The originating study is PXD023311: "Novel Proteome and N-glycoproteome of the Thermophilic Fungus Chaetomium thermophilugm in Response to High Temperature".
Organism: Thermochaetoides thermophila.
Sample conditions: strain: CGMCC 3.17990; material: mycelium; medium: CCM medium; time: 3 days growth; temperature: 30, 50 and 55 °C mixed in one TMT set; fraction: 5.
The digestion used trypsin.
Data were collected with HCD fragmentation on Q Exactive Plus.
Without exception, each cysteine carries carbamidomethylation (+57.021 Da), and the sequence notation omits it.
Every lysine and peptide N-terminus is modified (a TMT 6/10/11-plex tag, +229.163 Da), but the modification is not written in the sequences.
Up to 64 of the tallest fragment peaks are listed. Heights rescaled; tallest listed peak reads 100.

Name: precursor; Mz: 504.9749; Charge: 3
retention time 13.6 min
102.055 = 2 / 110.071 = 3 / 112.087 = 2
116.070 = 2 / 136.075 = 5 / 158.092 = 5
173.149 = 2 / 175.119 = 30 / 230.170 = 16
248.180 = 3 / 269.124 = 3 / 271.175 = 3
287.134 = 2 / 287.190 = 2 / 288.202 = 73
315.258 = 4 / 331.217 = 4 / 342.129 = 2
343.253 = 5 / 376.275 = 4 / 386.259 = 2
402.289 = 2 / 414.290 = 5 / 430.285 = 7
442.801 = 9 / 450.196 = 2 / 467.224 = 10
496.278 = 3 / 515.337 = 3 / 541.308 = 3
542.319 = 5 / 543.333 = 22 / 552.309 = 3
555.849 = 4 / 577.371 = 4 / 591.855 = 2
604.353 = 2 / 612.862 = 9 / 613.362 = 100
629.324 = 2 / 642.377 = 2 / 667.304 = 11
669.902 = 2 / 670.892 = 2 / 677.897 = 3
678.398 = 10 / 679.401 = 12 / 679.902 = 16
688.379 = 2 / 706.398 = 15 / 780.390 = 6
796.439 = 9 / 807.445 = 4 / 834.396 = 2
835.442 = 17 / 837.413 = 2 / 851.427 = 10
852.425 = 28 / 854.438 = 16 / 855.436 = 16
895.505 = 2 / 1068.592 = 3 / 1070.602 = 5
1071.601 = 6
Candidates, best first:
1) TVPKPEDIR, confident
Mods: only the fixed ones | Elemental formula: C62[13C]8H119N15[15N]2O19 | Mass error: -3.2 ppm | Intensity explained: 50% | Cleavages seen: 6 of 8 | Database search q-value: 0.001 | Protein match: Inosine/uridine-preferring nucleoside hydrolase domain-containing protein (CTHT_0060110, G0SEY2) | Location: 343-351 | Precursor neutral mass: 1511.903 Da | Order taken from the database: P3-K4, P5-E6
Peak identities:
* 102.055 = immonium E
* 112.087 = immonium R-NH3
* 158.092 = y1-NH3
* 175.119 = y1
* 230.170 = intact tag
* 271.175 = y2-NH3
* 288.202 = y2
* 331.217 = b1
* 342.129 = int. PED
* 402.289 = a2
* 430.285 = b2
* 442.801 = b4²⁺
* 542.319 = y7²⁺
* 555.849 = b6²⁺
* 591.855 = y8²⁺
* 604.353 = b7-H2O²⁺
* 613.362 = b7²⁺
* 629.324 = y5
* 669.902 = b8²⁺
* 796.439 = int. PKPED